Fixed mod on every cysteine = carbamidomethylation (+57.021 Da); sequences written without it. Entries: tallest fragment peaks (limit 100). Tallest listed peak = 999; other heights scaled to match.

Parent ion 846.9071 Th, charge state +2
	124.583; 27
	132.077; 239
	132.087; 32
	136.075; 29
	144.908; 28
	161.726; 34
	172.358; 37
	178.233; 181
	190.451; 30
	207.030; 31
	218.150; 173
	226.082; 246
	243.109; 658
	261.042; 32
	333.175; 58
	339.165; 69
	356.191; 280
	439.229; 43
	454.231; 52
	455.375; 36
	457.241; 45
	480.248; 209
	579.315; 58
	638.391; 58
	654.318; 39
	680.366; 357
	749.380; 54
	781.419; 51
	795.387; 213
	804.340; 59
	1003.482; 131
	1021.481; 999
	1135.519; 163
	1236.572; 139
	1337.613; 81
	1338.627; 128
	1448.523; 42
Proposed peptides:
* NQLTTNPEN(+0.98)TVFDAK	0.98
Molecular formula: C72H113N19O28 | Share of listed intensity explained: 80% | Cleavages seen: 11 of 14
Marked peaks: y2+ 218.150 | b2-NH3+ 226.082 | b2+ 243.109 | y3+ 333.175 | b3-NH3+ 339.165 | b3+ 356.191 | b4-H2O+ 439.229 | b4+ 457.241 | y4+ 480.248 | y5+ 579.315 | b6-H2O+ 654.318 | y6+ 680.366 | y7+ 795.387 | y9-H2O+ 1003.482 | y9+ 1021.481 | y10+ 1135.519 | y11+ 1236.572 | y12+ 1337.613 | y12+ isotope 1338.627

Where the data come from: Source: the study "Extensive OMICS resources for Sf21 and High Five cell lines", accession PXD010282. Species in the dataset: Spodoptera frugiperda and Trichoplusia ni. Cleaved with trypsin. Fragment m/z values are singly charged equivalents where a charge could be assigned, and as recorded otherwise.